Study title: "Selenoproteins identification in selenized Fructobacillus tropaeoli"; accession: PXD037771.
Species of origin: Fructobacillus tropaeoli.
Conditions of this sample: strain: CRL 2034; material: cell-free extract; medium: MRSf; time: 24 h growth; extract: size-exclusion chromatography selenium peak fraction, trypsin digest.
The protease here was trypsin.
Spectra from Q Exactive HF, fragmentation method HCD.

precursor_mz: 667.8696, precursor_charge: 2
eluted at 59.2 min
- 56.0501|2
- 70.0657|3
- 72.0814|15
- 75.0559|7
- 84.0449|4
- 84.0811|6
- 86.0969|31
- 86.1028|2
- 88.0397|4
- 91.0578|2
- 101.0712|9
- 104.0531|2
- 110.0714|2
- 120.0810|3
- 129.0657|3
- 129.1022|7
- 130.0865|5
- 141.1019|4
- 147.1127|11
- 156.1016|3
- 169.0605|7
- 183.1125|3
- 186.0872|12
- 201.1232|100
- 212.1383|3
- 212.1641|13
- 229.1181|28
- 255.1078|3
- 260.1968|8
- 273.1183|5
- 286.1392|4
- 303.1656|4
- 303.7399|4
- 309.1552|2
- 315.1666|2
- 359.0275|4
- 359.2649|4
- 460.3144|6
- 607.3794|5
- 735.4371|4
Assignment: DIGQSVQFTVLK
Match confidence: 0.99
Calculated mass: 1333.7242 Da; Intensity explained: 80%; Measured neutral mass: 1333.725 Da
Assigned peaks:
- 56.0501|2 = none
- 70.0657|3 = none
- 72.0814|15 = imm V
- 75.0559|7 = none
- 84.0449|4 = imm Q-NH3
- 84.0811|6 = imm K-NH3
- 86.0969|31 = imm L/I
- 86.1028|2 = none
- 88.0397|4 = a1
- 91.0578|2 = none
- 101.0712|9 = imm Q
- 104.0531|2 = none
- 110.0714|2 = none
- 120.0810|3 = imm F
- 129.0657|3 = none
- 129.1022|7 = y1-H2O
- 130.0865|5 = y1-NH3
- 141.1019|4 = none
- 147.1127|11 = y1
- 156.1016|3 = none
- 169.0605|7 = none
- 183.1125|3 = none
- 186.0872|12 = internal GQ
- 201.1232|100 = a2
- 212.1383|3 = none
- 212.1641|13 = none
- 229.1181|28 = b2
- 255.1078|3 = internal GQS-H2O
- 260.1968|8 = y2
- 273.1183|5 = internal GQS
- 286.1392|4 = b3
- 303.1656|4 = none
- 303.7399|4 = none
- 309.1552|2 = none
- 315.1666|2 = internal QSV
- 359.0275|4 = none
- 359.2649|4 = y3
- 460.3144|6 = y4
- 607.3794|5 = y5
- 735.4371|4 = y6